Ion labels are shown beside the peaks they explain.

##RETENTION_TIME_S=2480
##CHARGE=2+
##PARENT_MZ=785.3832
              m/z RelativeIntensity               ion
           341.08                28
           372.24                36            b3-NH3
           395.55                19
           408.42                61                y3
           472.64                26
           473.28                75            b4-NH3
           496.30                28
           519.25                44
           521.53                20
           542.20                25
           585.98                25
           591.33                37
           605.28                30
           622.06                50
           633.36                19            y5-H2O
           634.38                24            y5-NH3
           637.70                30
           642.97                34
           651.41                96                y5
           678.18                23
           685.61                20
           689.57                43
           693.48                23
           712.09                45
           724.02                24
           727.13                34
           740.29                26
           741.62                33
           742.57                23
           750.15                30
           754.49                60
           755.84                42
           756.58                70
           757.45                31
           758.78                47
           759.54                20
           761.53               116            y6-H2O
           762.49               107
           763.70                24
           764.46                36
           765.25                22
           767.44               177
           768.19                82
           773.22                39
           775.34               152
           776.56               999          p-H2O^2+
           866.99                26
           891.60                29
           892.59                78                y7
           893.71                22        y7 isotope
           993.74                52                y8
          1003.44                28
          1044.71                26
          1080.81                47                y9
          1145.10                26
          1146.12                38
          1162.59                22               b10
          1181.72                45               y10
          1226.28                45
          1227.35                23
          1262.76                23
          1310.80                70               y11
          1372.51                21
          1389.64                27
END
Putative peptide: QMETSTLQNEVQR(+6)
Confidence: very high
Modifications: a heavy SILAC label on R13 | Chemical formula: C56[13C]6H106N20O25S | Intensity explained: 48% | Backbone bonds with an ion: 7 of 12 | Protein's organism: Mus musculus | Order not shown by the fragments: Q1-M2, L7-Q8, N9-E10, V11-R13

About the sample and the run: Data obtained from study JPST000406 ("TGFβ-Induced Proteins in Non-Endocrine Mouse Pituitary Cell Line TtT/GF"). The sample analysed here came from Mus musculus. The proteins were cleaved with trypsin. Spectrometer: LTQ Orbitrap. Fragments were measured at unit resolution, so match them within 0.5 m/z.